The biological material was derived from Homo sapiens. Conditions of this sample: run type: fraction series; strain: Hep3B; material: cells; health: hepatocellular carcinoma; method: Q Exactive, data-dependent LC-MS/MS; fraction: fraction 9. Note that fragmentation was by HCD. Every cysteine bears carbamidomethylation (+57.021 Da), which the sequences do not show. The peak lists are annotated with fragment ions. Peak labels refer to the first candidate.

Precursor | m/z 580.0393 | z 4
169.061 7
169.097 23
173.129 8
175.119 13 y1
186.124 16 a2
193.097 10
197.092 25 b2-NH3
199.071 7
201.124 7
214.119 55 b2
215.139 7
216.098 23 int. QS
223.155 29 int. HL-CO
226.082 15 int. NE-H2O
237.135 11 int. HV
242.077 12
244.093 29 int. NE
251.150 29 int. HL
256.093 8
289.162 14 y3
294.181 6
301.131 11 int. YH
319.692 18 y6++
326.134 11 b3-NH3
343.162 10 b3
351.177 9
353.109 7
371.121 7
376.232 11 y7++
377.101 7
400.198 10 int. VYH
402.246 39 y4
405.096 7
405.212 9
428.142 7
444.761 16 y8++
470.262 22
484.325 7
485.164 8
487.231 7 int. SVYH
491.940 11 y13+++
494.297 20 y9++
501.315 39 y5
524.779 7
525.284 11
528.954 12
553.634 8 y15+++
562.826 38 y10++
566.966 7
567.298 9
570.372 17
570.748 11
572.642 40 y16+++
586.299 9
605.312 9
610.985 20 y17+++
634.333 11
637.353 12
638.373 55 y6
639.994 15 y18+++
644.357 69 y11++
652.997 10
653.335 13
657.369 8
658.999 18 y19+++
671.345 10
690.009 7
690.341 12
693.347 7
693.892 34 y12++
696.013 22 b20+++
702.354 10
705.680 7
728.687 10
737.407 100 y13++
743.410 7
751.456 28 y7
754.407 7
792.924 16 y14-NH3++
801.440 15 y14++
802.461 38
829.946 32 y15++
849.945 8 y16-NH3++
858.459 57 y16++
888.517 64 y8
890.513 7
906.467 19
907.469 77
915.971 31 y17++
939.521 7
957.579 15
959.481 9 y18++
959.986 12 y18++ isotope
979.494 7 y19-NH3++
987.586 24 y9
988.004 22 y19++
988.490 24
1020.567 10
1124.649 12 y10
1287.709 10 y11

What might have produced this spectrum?
1. VNEGSDGGQSVYHVHLHVLGGR	99%

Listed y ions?
y1, y3, y4, y5, y6, y7, y8, y9, y10, y11, y12, y13, y14, y15, y16, y17, y18 and y19.

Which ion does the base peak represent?
m/z 737.407 is y13++: the last 13 residues (SVYHVHLHVLGGR), charge 2+.